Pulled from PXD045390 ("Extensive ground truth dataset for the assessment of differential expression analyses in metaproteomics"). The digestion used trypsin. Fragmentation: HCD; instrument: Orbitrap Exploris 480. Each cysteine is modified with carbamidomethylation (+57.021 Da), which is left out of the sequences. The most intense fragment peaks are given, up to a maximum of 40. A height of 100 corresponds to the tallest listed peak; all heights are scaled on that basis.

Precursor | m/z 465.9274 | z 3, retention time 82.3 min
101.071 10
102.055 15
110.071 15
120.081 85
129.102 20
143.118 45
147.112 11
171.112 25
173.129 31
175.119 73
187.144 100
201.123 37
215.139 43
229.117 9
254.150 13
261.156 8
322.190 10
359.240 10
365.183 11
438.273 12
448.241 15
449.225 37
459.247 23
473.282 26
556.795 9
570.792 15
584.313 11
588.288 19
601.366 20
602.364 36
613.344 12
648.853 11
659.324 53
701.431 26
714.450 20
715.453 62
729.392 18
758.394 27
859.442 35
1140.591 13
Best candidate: VALT[Dehydrated]GLTVAEHFR
Est. probability: 85%
Formula: C64H102N18O17 | Monoisotopic mass: 1394.7670 Da | Cleavages seen: 10 of 12 | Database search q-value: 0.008 | Residues whose order the peaks leave open: T4-L6
Labelled peaks: 187.144: int. LT-CO; 120.081: immonium F; 175.119: y1; 659.324: y5; 143.118: a2; 215.139: int. LT; 201.123: int. TV; 859.442: y7; 173.129: int. TV-CO; 758.394: y6; 171.112: b2; 459.247: y3; 588.288: y4; 102.055: immonium E; 110.071: immonium H; 254.150: int. LT[Dehydrated]G; 613.344: y11(2+); 648.853: y12(2+); 322.190: y2; 556.795: y10(2+)